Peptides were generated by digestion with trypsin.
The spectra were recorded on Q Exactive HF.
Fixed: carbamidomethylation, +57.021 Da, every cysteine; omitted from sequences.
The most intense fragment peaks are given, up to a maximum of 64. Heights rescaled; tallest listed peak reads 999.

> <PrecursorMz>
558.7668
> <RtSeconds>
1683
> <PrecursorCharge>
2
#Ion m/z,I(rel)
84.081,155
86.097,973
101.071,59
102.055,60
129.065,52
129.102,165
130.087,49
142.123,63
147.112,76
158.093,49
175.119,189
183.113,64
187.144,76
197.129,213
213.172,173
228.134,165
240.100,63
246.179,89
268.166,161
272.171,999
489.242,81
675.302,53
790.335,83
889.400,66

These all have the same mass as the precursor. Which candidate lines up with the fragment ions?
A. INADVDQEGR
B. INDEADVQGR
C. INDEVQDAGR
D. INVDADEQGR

Selected: D, INVDADEQGR. Match counts for b and y ions: 4 for A, 3 for B, 3 for C and 6 for D.

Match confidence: firm
Interpreted peaks: 86.097 L/I immonium; 101.071 Q immonium; 102.055 E immonium; 158.093 y1-NH3; 175.119 y1; 228.134 b2; 489.242 y4; 675.302 y6; 790.335 y7; 889.400 y8